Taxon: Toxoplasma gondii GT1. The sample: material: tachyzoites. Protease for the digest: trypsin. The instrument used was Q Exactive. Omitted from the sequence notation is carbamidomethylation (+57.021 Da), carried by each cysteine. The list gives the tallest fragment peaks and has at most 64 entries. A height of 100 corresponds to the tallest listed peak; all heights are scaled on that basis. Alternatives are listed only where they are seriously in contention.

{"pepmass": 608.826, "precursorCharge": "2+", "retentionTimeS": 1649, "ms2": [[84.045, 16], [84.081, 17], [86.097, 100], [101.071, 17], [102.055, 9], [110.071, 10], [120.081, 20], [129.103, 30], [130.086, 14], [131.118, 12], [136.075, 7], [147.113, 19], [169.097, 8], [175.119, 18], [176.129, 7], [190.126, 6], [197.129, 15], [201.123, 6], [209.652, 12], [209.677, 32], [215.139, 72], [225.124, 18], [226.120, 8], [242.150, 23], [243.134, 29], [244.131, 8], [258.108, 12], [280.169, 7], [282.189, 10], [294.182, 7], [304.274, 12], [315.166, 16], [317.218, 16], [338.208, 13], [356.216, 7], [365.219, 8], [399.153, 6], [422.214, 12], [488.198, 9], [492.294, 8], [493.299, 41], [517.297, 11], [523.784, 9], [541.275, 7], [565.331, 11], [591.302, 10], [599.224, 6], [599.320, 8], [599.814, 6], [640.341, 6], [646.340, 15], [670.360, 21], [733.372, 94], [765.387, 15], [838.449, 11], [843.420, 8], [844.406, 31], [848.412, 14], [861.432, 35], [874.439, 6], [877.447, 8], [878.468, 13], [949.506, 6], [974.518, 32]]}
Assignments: 84.045 (imm(E-H2O)) | 84.081 (imm(K-NH3)) | 86.097 (imm(L/I)) | 101.071 (imm(Q)) | 102.055 (a1) | 129.103 (y1-H2O) | 130.086 (y1-NH3) | 147.113 (y1) | 215.139 (a2) | 225.124 (b2-H2O) | 242.150 (int LQ) | 243.134 (b2) | 317.218 (y3) | 338.208 (b3-H2O) | 356.216 (b3) | 422.214 (y8-H2O^2+) | 517.297 (y5) | 599.814 (precursor-H2O^2+) | 646.340 (y6) | 733.372 (y7) | 843.420 (y8-H2O) | 844.406 (y8-NH3) | 861.432 (y8) | 974.518 (y9)
Candidate sequences:
* EILQSEAEAVK (99%)
Modifications: none | Theoretical neutral mass: 1215.6347 Da | Explained intensity: 59% | Backbone bonds with an ion: 7 of 10 | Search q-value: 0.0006 | Measured neutral mass: 1215.637 Da | Residues whose order the peaks leave open: E1-I2, A7-E8, A9-V10